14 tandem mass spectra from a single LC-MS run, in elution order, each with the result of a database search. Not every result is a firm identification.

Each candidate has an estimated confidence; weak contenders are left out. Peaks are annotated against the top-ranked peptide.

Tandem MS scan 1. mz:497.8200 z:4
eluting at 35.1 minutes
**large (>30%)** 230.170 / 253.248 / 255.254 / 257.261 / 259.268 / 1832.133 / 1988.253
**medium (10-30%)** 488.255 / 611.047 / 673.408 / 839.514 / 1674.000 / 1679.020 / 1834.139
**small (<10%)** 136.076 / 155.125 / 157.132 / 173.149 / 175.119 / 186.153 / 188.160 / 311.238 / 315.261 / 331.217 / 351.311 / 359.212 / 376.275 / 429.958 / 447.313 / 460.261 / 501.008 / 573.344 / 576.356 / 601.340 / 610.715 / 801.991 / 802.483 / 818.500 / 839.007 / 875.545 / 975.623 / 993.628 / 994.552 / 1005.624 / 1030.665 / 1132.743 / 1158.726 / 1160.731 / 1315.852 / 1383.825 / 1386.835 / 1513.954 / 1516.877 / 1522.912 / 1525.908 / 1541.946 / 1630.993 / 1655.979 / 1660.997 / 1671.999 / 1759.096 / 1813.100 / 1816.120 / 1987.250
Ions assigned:
376.275 y1+
447.313 y2+
576.356 y3+
673.408 y4+
1030.665 y5+
501.008 y7+++
359.212 b1+
488.255 b2+
601.340 b3+
1315.852 b5+
1541.946 b7+
331.217 a1+
460.261 a2+
573.344 a3+
1513.954 a7+
1988.253 precursor+
230.170 cleaved tag
Suggested sequence: [TMT6plex]-EEIK[TMT6plex]K[TMT6plex]PEAK[TMT6plex], 90%
Explained intensity: 23%; Neutral mass: 1987.251 Da; Order not shown by the fragments: none

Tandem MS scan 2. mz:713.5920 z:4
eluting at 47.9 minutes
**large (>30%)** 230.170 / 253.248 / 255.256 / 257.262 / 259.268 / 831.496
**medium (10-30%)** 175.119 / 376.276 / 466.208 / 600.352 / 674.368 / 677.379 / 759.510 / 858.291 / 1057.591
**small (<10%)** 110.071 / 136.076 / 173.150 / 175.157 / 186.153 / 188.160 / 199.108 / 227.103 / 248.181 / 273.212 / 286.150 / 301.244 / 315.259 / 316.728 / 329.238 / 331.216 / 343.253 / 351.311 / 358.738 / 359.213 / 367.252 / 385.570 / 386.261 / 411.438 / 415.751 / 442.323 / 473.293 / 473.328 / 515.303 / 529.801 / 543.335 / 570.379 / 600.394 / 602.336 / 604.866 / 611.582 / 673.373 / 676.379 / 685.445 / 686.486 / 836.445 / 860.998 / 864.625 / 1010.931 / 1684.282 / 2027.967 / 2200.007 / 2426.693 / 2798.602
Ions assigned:
175.119 y1+
466.208 y3+
858.291 y6+
1010.931 y14++
359.213 b1+
358.738 b2++
831.496 b3+
1057.591 b5+
286.150 y2-NH3+
331.216 a1+
230.170 cleaved tag
Suggested sequence: [+229.1629]-EK[+229.1629]DPELTTC[+45.9877]K[+229.1629]DQC[+45.9877]DM[+31.9898]QR, 40%
Neutral mass: 2850.339 Da

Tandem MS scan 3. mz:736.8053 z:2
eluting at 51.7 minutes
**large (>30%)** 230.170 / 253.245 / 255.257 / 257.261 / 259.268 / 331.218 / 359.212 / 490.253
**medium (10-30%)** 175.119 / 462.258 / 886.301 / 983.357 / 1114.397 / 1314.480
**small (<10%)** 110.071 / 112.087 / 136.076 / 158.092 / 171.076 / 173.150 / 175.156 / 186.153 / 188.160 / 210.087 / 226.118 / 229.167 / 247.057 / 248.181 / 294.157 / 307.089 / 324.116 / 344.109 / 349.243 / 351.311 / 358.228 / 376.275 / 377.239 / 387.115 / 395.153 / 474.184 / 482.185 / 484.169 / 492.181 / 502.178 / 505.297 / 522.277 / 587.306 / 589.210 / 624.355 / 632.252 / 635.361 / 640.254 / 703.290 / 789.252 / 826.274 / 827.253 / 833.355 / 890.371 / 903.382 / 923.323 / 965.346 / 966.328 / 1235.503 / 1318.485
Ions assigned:
175.119 y1+
324.116 y2+
395.153 y3+
482.185 y4+
640.254 y6+
789.252 y7+
886.301 y8+
983.357 y9+
492.181 y9++
1114.397 y10+
359.212 b1+
490.253 b2+
587.306 b3+
833.355 b5+
890.371 b6+
158.092 y1-NH3+
307.089 y2-NH3+
965.346 y9-H2O+
966.328 y9-NH3+
331.218 a1+
462.258 a2+
344.109 internal PPC[+45.9877]
502.178 internal PPC[+45.9877]GT
589.210 internal PPC[+45.9877]GTS
112.087 immonium R-NH3
230.170 cleaved tag
Suggested sequence: [+229.1629]-EMPPC[+45.9877]GTSAC[+45.9877]R, 90%
Neutral mass: 1471.596 Da

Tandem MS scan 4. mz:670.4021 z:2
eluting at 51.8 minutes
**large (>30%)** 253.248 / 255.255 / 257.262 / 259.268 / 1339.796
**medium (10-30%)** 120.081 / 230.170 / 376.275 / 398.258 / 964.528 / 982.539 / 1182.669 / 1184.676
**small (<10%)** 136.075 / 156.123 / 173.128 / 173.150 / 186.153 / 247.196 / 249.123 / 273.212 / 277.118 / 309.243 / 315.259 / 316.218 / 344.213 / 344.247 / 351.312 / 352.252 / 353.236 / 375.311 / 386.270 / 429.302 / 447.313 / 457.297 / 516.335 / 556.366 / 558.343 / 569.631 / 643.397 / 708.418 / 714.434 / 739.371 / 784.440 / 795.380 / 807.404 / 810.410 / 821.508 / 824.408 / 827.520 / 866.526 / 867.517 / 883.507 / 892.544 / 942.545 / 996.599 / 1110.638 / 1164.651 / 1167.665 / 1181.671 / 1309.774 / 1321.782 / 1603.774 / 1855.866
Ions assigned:
376.275 y1+
784.440 y5+
883.507 y6+
996.599 y7+
344.213 b1+
457.297 b2+
556.366 b3+
643.397 b4+
714.434 b5+
827.520 b6+
964.528 b7+
316.218 a1+
429.302 a2+
1339.796 precursor+
230.170 cleaved tag
Suggested sequence: [TMT6plex]-NIVSALDK[TMT6plex], carrying a sodium ion in place of a proton (+21.982 Da) at an undetermined site, 40%
Neutral mass: 1338.790 Da

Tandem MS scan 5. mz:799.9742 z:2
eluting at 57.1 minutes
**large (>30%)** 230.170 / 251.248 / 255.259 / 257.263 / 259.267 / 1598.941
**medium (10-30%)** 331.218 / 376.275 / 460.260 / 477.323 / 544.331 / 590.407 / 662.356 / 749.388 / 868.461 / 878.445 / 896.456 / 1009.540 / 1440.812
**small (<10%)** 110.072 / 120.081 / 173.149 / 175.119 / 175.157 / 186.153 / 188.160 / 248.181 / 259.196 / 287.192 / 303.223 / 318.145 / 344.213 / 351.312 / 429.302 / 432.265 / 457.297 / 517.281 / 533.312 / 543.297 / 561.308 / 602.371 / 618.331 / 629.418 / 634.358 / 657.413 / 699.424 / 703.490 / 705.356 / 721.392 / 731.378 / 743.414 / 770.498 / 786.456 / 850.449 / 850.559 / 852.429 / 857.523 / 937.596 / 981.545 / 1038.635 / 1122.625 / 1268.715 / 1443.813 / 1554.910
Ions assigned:
376.275 y1+
477.323 y2+
590.407 y3+
703.490 y4+
850.559 y5+
937.596 y6+
1038.635 y7+
331.218 b1+
460.260 b2+
561.308 b3+
662.356 b4+
749.388 b5+
896.456 b6+
1009.540 b7+
1122.625 b8+
543.297 b3-H2O+
731.378 b5-H2O+
878.445 b6-H2O+
303.223 a1+
432.265 a2+
533.312 a3+
634.358 a4+
721.392 a5+
868.461 a6+
981.545 a7+
1598.941 precursor+
120.081 immonium F
230.170 cleaved tag
Suggested sequence: [TMT6plex]-TETTSFLITK[TMT6plex], 99%
Explained intensity: 46%; Neutral mass: 1597.934 Da; Order not shown by the fragments: none

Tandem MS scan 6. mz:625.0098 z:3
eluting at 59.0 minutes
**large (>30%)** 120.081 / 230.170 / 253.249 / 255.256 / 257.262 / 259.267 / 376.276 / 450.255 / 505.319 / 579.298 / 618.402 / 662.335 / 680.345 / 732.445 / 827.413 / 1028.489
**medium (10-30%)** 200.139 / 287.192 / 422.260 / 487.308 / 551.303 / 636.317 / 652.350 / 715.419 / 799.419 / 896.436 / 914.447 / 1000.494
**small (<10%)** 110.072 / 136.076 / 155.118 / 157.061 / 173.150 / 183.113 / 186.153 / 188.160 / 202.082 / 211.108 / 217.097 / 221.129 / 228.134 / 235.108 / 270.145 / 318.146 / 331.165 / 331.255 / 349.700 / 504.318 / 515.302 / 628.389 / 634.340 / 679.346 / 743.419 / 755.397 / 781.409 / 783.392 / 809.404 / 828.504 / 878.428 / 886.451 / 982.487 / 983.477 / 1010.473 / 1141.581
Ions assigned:
376.276 y1+
505.319 y2+
618.402 y3+
732.445 y4+
287.192 b1+
450.255 b2+
579.298 b3+
680.345 b4+
827.413 b5+
914.447 b6+
1028.489 b7+
1141.581 b8+
487.308 y2-H2O+
715.419 y4-NH3+
828.504 y5-NH3+
662.335 b4-H2O+
809.404 b5-H2O+
896.436 b6-H2O+
1010.473 b7-H2O+
422.260 a2+
551.303 a3+
652.350 a4+
799.419 a5+
886.451 a6+
1000.494 a7+
200.139 internal NI-CO
202.082 internal SN
217.097 internal FS-H2O
228.134 internal NI
235.108 internal FS
120.081 immonium F
136.076 immonium Y
230.170 cleaved tag
Suggested sequence: [TMT6plex]-GYETFSNINIEK[TMT6plex], 75%
Neutral mass: 1872.008 Da

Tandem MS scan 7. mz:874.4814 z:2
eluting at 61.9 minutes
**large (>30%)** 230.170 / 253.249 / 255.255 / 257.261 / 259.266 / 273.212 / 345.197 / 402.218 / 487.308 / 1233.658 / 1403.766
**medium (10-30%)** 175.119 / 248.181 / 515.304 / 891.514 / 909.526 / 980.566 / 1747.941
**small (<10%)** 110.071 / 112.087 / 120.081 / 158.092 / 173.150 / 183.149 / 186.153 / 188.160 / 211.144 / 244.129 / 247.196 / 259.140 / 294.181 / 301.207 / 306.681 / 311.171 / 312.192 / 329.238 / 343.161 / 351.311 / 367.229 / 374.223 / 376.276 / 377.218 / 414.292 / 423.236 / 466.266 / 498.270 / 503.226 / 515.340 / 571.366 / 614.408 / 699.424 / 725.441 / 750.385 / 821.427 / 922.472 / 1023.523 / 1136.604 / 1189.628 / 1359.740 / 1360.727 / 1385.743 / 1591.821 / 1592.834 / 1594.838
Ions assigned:
175.119 y1+
423.236 y3+
750.385 y7+
821.427 y8+
922.472 y9+
1023.523 y10+
1136.604 y11+
1233.658 y12+
1403.766 y14+
345.197 b1+
402.218 b2+
515.304 b3+
725.441 b5+
158.092 y1-NH3+
259.140 y2-NH3+
1385.743 y14-H2O+
909.526 b7-H2O+
980.566 b8-H2O+
374.223 a2+
487.308 a3+
244.129 internal TAA
294.181 internal PLT-H2O
312.192 internal PLT
112.087 immonium R-NH3
120.081 immonium F
230.170 cleaved tag
Suggested sequence: [TMT6plex]-N[Deamidated]GIPLTTAAAANFTR, 99%
Explained intensity: 46%; Neutral mass: 1746.948 Da; Order not shown by the fragments: A9-N12, F13-T14

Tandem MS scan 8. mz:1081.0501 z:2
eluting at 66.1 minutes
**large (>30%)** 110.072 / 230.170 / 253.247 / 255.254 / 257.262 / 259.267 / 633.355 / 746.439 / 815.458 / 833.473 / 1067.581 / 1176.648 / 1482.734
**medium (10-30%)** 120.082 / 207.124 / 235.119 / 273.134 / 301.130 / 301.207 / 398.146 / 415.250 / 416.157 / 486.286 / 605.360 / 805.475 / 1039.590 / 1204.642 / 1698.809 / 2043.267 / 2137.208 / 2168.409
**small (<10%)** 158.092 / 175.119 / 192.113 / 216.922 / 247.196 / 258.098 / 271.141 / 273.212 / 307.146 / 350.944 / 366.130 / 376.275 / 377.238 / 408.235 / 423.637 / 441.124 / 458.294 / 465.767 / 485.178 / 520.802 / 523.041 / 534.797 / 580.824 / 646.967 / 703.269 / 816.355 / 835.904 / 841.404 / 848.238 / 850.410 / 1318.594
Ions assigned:
301.207 b1+
415.250 b2+
486.286 b3+
633.355 b4+
746.439 b5+
833.473 b6+
1067.581 b8+
1204.642 b9+
1482.734 b11+
1698.809 b13+
815.458 b6-H2O+
273.212 a1+
458.294 a3+
605.360 a4+
805.475 a6+
1039.590 a8+
1176.648 a9+
207.124 internal PH-CO
235.119 internal PH
273.134 internal HY-CO
301.130 internal HY
366.130 internal YDS
416.157 internal HYD
110.072 immonium H
120.082 immonium F
230.170 cleaved tag
Suggested sequence: [TMT6plex]-ANAFLSPHHYDSEAILF, 99%
Explained intensity: 65%; Taxon: Pisum sativum; Neutral mass: 2160.086 Da; Order not shown by the fragments: P7-H8, Y10-D11, S12-E13, A14-F17

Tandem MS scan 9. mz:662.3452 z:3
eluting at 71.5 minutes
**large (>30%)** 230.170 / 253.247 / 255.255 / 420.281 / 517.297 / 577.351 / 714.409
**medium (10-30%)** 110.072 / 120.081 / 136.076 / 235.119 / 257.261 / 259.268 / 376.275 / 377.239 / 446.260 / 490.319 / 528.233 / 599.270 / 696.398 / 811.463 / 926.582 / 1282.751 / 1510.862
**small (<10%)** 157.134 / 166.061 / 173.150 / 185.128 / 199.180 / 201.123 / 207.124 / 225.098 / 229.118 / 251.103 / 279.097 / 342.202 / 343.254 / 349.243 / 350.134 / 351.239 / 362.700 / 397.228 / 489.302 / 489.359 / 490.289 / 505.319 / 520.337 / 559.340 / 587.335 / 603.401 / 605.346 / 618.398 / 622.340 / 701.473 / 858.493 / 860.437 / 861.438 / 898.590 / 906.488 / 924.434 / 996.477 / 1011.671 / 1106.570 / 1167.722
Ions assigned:
376.275 y1+
490.319 y2+
577.351 y3+
714.409 y4+
811.463 y5+
377.239 b1+
528.233 b2+
599.270 b3+
559.340 y3-H2O+
696.398 y4-H2O+
397.228 y5-H2O++
349.243 a1+
342.202 internal LID
350.134 internal DYA
110.072 immonium H
120.081 immonium F
136.076 immonium Y
230.170 cleaved tag
Suggested sequence: [+229.1629]-FC[+47.9847]ALIDYAPHSNK[+229.1629], 40%
Neutral mass: 1984.014 Da

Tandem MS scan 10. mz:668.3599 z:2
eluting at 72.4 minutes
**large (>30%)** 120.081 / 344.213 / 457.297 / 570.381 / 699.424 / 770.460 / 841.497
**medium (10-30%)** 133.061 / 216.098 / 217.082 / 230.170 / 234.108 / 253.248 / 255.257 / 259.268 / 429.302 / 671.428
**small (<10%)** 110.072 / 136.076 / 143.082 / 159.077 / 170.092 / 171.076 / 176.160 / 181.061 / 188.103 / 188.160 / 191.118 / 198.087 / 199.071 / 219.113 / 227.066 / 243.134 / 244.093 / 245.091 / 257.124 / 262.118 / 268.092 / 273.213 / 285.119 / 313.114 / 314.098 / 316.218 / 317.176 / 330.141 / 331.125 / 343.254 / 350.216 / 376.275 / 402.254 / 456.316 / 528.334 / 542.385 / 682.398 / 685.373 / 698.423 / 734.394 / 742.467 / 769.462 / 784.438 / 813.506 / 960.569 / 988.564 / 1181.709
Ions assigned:
133.061 y1+
234.108 y2+
344.213 b1+
457.297 b2+
570.381 b3+
699.424 b4+
770.460 b5+
841.497 b6+
988.564 b7+
216.098 y2-H2O+
217.082 y2-NH3+
330.141 y3-H2O+
331.125 y3-NH3+
682.398 b4-NH3+
316.218 a1+
429.302 a2+
542.385 a3+
671.428 a4+
742.467 a5+
813.506 a6+
960.569 a7+
143.082 internal AA
191.118 internal AF-CO
219.113 internal AF
243.134 internal LE
262.118 internal FN
120.081 immonium F
230.170 cleaved tag
Suggested sequence: [TMT6plex]-NILEAAFNTN, 99%
Explained intensity: 79%; Neutral mass: 1334.705 Da; Order not shown by the fragments: none

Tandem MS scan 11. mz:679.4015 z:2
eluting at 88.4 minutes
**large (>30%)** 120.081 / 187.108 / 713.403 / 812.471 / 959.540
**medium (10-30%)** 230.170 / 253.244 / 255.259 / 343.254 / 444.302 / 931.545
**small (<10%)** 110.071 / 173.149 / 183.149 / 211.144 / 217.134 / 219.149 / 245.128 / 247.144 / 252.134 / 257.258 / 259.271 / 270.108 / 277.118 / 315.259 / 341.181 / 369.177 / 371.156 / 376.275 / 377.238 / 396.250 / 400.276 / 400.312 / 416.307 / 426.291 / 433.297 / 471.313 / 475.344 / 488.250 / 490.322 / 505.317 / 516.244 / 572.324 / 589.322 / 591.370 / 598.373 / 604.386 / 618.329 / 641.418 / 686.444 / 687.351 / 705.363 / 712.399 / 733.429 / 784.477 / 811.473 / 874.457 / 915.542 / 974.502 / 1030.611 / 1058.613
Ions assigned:
187.108 y2+
343.254 b1+
444.302 b2+
598.373 b4+
713.403 b5+
812.471 b6+
959.540 b7+
1058.613 b8+
426.291 b2-H2O+
315.259 a1+
416.307 a2+
784.477 a6+
931.545 a7+
1030.611 a8+
183.149 internal IP-CO
211.144 internal IP
219.149 internal VF-CO
247.144 internal VF
270.108 internal PGD
369.177 internal PGDV
371.156 internal TPGD
516.244 internal PGDVF
120.081 immonium F
230.170 cleaved tag
Suggested sequence: [TMT6plex]-LTPGDVFVIPA, 99%
Explained intensity: 77%; Neutral mass: 1356.788 Da; Order not shown by the fragments: P3-G4, P10-A11

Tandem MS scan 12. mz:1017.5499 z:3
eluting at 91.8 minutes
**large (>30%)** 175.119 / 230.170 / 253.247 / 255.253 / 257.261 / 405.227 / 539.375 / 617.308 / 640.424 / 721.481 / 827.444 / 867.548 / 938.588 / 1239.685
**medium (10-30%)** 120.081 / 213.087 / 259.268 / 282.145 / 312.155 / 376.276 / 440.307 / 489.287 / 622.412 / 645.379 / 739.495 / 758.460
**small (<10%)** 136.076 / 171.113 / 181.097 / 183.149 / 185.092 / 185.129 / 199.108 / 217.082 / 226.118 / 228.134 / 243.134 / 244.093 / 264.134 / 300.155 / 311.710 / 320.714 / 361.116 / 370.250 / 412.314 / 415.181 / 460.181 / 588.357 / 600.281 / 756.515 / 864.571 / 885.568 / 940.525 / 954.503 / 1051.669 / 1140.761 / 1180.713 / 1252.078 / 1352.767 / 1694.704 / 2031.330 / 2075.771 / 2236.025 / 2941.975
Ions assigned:
175.119 y1+
405.227 y3+
617.308 y5+
827.444 y7+
940.525 y8+
1239.685 y11+
440.307 b2+
539.375 b3+
640.424 b4+
739.495 b5+
867.548 b6+
938.588 b7+
1051.669 b8+
1180.713 b9+
1352.767 b11+
600.281 y5-NH3+
300.155 y5-H2O++
622.412 b4-H2O+
721.481 b5-H2O+
412.314 a2+
171.113 internal TP-CO
181.097 internal TP-H2O
185.092 internal PD-CO
185.129 internal AL
199.108 internal TP
213.087 internal PD
217.082 internal TD
228.134 internal VQ
243.134 internal LE
244.093 internal GDA
312.155 internal PDV
415.181 internal LEGD
230.170 cleaved tag
Suggested sequence: [TMT6plex]-PLVTVQALEGDAATDTPTTLPIPDVMR, 99%
Explained intensity: 66%; Taxon: Pisum sativum; Neutral mass: 3049.628 Da; Order not shown by the fragments: P1-L2, G10-D11, A12-T16, P17-T19, P21-I22, P23-D24, V25-M26

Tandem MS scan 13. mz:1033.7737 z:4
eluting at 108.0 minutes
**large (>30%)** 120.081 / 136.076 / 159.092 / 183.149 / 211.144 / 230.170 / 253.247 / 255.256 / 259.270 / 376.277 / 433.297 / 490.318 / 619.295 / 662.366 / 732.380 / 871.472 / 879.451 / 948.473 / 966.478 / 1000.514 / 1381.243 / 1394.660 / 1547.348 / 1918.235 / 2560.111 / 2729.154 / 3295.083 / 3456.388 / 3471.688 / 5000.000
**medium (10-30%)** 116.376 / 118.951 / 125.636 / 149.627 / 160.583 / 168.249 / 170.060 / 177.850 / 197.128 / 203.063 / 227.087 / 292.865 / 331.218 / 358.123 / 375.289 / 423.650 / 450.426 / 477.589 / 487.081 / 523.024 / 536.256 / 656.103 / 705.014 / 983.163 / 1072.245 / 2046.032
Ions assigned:
376.277 y1+
433.297 y2+
490.318 y3+
662.366 y5+
619.295 b3+
732.380 b4+
879.451 b5+
966.478 b6+
1394.660 b10+
948.473 b6-H2O+
331.218 a1+
120.081 immonium F
136.076 immonium Y
159.092 immonium W
230.170 cleaved tag
Suggested sequence: [TMT6plex]-EEMLFSWQGGPIILLQIENEYGNIESSYGN[Deamidated]GGK[TMT6plex], 90%
Explained intensity: 40%; Taxon: Pisum sativum; Neutral mass: 4131.066 Da; Order not shown by the fragments: E1-M3, W7-G10, P11-Y28, G29-N30

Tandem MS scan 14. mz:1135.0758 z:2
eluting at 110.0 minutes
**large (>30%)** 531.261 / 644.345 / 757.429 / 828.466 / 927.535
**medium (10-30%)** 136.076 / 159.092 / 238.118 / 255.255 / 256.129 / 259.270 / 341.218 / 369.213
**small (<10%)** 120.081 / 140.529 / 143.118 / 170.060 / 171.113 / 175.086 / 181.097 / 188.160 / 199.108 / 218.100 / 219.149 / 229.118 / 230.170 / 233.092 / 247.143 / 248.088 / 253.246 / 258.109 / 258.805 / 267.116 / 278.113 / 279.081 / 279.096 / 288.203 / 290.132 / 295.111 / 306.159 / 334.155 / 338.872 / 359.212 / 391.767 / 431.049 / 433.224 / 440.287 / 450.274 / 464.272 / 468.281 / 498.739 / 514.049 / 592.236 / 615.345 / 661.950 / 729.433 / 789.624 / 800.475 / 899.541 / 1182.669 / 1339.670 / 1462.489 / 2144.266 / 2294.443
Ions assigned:
248.088 y2+
359.212 b1+
531.261 b3+
644.345 b4+
757.429 b5+
828.466 b6+
927.535 b7+
729.433 a5+
800.475 a6+
899.541 a7+
143.118 internal AV-CO
171.113 internal AV
181.097 internal PT-H2O
199.108 internal PT
219.149 internal VF-CO
229.118 internal DI
238.118 internal PTG-H2O
247.143 internal VF
256.129 internal PTG
267.116 internal MY-CO
278.113 internal YN
295.111 internal MY
306.159 internal FW-CO
334.155 internal FW
369.213 internal AVPT
433.224 internal VFW
468.281 internal PTGIV
120.081 immonium F
136.076 immonium Y
159.092 immonium W
230.170 cleaved tag
Suggested sequence: [TMT6plex]-EGDIIAVPTGIVFWMYND, 90%
Explained intensity: 78%; Neutral mass: 2268.137 Da; Order not shown by the fragments: G2-D3, P8-Y16, N17-D18

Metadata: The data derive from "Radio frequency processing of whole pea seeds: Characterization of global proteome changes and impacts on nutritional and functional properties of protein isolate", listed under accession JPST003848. Species: Lathyrus oleraceus subsp. oleraceus. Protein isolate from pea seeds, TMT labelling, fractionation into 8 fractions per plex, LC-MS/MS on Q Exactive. Experimental condition: material: seed protein isolate. Enzyme used for proteolysis: trypsin. Instrument: Q Exactive.